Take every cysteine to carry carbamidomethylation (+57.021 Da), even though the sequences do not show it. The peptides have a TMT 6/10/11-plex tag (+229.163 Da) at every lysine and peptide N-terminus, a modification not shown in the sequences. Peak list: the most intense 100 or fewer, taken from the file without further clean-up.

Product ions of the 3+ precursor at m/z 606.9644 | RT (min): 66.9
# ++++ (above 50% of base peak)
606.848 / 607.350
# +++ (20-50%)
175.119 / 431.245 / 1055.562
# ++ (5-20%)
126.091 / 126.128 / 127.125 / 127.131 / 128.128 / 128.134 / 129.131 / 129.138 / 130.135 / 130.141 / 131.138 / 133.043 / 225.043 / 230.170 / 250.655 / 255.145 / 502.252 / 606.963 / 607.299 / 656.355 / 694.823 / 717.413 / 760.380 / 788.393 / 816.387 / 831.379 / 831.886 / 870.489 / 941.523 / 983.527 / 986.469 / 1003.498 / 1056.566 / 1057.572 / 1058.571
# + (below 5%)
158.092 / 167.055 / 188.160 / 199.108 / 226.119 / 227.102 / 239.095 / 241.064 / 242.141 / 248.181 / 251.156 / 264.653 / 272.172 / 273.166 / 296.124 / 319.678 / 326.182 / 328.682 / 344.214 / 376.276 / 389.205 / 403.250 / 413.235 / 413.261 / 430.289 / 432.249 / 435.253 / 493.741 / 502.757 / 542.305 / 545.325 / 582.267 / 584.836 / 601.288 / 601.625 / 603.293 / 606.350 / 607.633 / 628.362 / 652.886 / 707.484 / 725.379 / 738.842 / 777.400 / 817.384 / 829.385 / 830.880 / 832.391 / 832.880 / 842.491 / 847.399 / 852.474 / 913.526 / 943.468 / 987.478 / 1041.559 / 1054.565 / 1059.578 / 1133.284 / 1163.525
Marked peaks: 175.119 y1 +R; 430.289 y3 +VR; 777.400 y6 +SME; 389.205 y6++; 1003.498 y8 +PE; 502.252 y8++; 1163.525 y9 +C; 582.267 y9++; 694.823 y11++ +PQ; 344.214 b1 +N; 431.245 b2 +S; 656.355 b4 +PQ; 816.387 b5 +C; 158.092 y1-NH3; 413.261 y3-NH3; 542.305 y4-NH3; 760.380 y6-NH3; 986.469 y8-NH3; 493.741 y8-NH3++; 413.235 b2-H2O; 403.250 a2; 628.362 a4; 788.393 a5; 601.288 parent-NH3+++; 606.963 parent+++; 133.043 immonium C(cam); 230.170 cleaved tag; 126.128 tag reporter; 127.125 tag reporter; 127.131 tag reporter; 128.128 tag reporter; 128.134 tag reporter; 129.131 tag reporter; 129.138 tag reporter; 130.135 tag reporter; 130.141 tag reporter; 131.138 tag reporter; 432.249 b2 M+1; 502.757 y8++ M+1; 601.625 parent-NH3+++ M+1; 607.299 parent+++ M+1; 607.633 parent+++ M+2; 817.384 b5 M+1; 987.478 y8-NH3 M+1
Candidate sequences:
1. NSPQCPESMEVRR, probability 99%
PTMs: only the fixed ones
Error: -0.1 ppm
Explained intensity: 45%
Bond coverage: 7 of 12
From protein: Lipopolysaccharide-responsive and beige-like anchor protein (LRBA, P50851)
Location: 828-840
Species: Homo sapiens

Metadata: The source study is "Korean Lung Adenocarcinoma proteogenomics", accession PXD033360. Sample origin: Homo sapiens. The sample: material: lung tissue; clinical group: never-smoker lung adenocarcinoma without EGFR or ALK alteration; extract: tryptic peptides, high-pH reversed-phase fraction, global proteome; fraction: 12. Digested with trypsin. The spectra come from Q Exactive, and fragmentation was by HCD.